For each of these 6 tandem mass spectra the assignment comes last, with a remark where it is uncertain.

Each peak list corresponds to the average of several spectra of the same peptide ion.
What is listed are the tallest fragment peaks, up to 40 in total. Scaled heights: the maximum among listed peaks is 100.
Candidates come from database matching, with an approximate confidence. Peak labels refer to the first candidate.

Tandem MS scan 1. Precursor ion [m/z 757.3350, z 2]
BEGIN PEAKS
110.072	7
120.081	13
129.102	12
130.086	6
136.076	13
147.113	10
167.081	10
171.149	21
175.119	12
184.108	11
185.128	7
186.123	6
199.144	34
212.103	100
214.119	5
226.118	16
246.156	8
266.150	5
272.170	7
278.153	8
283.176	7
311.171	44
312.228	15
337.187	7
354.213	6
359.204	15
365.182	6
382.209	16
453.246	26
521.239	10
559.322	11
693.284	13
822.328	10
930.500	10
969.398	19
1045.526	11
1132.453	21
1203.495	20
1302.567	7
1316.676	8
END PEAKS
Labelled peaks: {"147.113": "y1", "278.153": "y2", "521.239": "y4", "693.284": "y6", "822.328": "y7", "969.398": "y8", "1132.453": "y9", "1203.495": "y10", "1302.567": "y11", "212.103": "b2", "311.171": "b3", "382.209": "b4", "129.102": "y1-H2O", "130.086": "y1-NH3", "365.182": "b4-NH3", "184.108": "a2", "283.176": "a3", "354.213": "a4", "186.123": "internal NV-CO", "214.119": "internal NV", "120.081": "immonium F", "136.076": "immonium Y"}
Proposed peptides:
  PNVAYFEGDNEMK (confidence 99%)

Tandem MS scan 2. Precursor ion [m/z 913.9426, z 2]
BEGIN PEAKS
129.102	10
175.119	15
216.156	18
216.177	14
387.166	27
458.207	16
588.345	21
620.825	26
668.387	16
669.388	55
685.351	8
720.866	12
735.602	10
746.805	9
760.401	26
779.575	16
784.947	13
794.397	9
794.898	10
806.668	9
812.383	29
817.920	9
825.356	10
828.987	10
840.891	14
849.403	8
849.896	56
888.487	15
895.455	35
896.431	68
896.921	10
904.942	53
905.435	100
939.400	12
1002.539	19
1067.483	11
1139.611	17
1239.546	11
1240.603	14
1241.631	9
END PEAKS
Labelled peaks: {"588.345": "y5", "760.401": "y7", "888.487": "y8", "1002.539": "y9", "1139.611": "y10", "620.825": "y11^2", "685.351": "y12^2", "720.866": "y13^2", "794.397": "y14^2", "387.166": "b3", "458.207": "b4", "825.356": "b7", "939.400": "b8", "1067.483": "b9", "1239.546": "b11", "812.383": "b14^2", "840.891": "b15^2", "129.102": "y1-H2O", "849.896": "y15-NH3^2", "904.942": "p-H2O^2", "905.435": "p-NH3^2", "794.898": "y14^2 isotope"}
Proposed peptides:
  Q[Gln->pyro-Glu]QFAETHNKGDRVEGK (confidence 99%)

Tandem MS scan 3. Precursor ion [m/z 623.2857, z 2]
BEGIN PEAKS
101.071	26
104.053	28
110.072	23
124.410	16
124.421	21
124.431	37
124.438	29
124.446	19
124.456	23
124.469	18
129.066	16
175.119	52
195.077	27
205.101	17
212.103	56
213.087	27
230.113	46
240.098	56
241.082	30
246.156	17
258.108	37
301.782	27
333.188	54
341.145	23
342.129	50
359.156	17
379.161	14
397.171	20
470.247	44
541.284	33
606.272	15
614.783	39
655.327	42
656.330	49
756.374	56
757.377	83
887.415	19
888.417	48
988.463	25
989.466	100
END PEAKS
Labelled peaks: {"175.119": "y1", "246.156": "y2", "333.188": "y3", "470.247": "y4", "541.284": "y5", "655.327": "y6", "756.374": "y7", "887.415": "y8", "988.463": "y9", "258.108": "b2", "359.156": "b3", "240.098": "b2-H2O", "241.082": "b2-NH3", "341.145": "b3-H2O", "342.129": "b3-NH3", "101.071": "a1", "230.113": "a2", "104.053": "immonium M", "110.072": "immonium H"}
Proposed peptides:
  QETMTNAHSAR (confidence 99%)

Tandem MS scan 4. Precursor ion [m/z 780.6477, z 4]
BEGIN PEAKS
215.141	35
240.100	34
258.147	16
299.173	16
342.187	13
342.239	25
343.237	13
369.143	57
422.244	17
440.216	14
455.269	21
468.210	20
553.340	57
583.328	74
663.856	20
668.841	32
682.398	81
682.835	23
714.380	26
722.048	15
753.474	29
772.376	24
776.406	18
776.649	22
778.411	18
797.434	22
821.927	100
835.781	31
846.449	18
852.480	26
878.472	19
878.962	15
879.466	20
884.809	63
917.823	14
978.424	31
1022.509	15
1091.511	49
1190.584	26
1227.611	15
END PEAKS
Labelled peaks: {"422.244": "y7^2", "663.856": "y12^2", "714.380": "y13^2", "778.411": "y14^2", "821.927": "y15^2", "878.472": "y16^2", "722.048": "y19^3", "797.434": "y21^3", "835.781": "y22^3", "884.809": "y23^3", "917.823": "y24^3", "240.100": "b2", "369.143": "b3", "468.210": "b4", "1227.611": "b10", "682.835": "b11^2", "440.216": "a4", "878.962": "y16^2 isotope", "879.466": "y16^2 2nd isotope"}
Proposed peptides:
  Q[Gln->pyro-Glu]QEVFDLIRDHISQTGMPPTRAEIAQR (confidence 99%)

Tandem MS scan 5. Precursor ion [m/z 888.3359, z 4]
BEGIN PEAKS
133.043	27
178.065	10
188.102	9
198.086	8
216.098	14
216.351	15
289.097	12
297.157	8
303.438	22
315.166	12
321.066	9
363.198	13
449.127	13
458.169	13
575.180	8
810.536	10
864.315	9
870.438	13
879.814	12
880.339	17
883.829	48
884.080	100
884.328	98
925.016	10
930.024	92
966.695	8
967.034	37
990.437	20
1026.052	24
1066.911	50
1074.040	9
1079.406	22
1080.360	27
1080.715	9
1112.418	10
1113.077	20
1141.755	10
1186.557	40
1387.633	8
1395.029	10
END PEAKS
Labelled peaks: {"1066.911": "y17^2", "930.024": "y22^3", "1026.052": "y24^3", "1079.406": "y25^3", "1112.418": "y26^3", "216.098": "b2", "315.166": "b3", "198.086": "b2-H2O", "297.157": "b3-H2O", "458.169": "b4-NH3", "188.102": "a2", "883.829": "p-H2O^4", "884.080": "p-NH3^4", "289.097": "internal C[Carbamidomethyl]Q", "321.066": "internal C[Carbamidomethyl]C[Carbamidomethyl]", "449.127": "internal C[Carbamidomethyl]C[Carbamidomethyl]Q", "133.043": "immonium C(cam)", "884.328": "p-NH3^4 isotope"}
Proposed peptides:
  QSVC[Carbamidomethyl]C[Carbamidomethyl]QPTC[Carbamidomethyl]C[Carbamidomethyl]HPSC[Carbamidomethyl]C[Carbamidomethyl]ISSC[Carbamidomethyl]C[Carbamidomethyl]RPSC[Carbamidomethyl]C[Carbamidomethyl]VSR (confidence 60%)

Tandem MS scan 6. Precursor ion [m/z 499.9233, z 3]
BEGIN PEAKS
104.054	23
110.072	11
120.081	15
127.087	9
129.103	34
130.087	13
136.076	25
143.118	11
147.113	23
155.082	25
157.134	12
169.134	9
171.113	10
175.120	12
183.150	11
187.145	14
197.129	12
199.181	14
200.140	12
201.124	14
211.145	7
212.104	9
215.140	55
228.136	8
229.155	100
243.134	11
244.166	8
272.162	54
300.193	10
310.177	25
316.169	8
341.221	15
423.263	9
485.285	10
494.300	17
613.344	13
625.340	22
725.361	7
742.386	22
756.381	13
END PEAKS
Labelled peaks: {"147.113": "y1", "310.177": "y2", "423.263": "y3", "494.300": "y4", "625.340": "y5", "756.381": "y6", "485.285": "b4", "613.344": "b5", "742.386": "b6", "129.103": "y1-H2O", "130.087": "y1-NH3", "725.361": "b6-NH3", "316.169": "internal MAL", "104.054": "immonium M", "136.076": "immonium Y"}
Proposed peptides:
  QRISQEMMALYK (confidence 99%)

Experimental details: Biological source: Escherichia coli. Precursors were fragmented using HCD.